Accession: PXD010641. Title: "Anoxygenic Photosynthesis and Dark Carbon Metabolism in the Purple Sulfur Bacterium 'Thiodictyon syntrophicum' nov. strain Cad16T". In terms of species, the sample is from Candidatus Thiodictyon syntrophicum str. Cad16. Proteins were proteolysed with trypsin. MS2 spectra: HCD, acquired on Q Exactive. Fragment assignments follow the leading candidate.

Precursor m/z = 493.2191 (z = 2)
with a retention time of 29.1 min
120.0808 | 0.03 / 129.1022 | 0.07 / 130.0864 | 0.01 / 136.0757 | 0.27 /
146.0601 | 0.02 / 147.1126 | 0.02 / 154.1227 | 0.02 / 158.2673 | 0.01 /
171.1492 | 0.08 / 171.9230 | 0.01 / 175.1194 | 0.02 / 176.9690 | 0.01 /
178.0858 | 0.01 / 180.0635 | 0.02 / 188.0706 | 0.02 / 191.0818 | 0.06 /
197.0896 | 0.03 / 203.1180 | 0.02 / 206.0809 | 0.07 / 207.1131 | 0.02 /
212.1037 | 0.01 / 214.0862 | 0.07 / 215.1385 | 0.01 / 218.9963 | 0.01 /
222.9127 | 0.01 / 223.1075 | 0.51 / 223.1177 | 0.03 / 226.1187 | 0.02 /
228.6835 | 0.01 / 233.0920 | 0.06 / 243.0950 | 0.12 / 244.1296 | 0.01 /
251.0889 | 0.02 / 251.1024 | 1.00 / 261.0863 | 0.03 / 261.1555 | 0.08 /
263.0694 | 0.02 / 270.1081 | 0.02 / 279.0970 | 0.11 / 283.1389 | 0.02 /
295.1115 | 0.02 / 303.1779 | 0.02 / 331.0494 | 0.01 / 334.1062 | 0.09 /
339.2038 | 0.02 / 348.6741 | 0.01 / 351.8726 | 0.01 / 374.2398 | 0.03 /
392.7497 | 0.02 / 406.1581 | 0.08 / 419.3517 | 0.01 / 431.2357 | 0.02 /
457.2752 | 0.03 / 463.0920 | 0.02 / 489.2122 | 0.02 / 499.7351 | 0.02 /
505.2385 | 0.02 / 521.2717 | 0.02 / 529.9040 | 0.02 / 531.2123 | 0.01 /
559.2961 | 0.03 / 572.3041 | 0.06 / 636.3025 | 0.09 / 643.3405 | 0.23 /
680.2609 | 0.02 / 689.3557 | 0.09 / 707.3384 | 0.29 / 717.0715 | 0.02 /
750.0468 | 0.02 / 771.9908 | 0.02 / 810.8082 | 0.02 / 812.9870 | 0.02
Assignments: y1-H2O (129.1022), y1-NH3 (130.0864), Imm-Y (136.0757), y1 (147.1126), y2-NH3 (244.1296), a2 (251.1024), b2-H2O (261.0863), y2 (261.1555), int. DM(ox) (263.0694), b2 (279.0970), int. ADM(ox) (334.1062), y3 (374.2398), y4-CH4SO (457.2752), y4 (521.2717), y5-CH4SO (572.3041), y5 (636.3025), y6-CH4SO (643.3405), y6 (707.3384)
Rank 1: DYADM(ox)LNK - confident
PTMs: oxidation on M5 | Formula: C41H64N10O16S | Monoisotopic mass: 984.4222 Da | Share of listed intensity explained: 56% | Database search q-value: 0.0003 | Taxon: Candidatus Thiodictyon | Measured neutral mass: 984.424 Da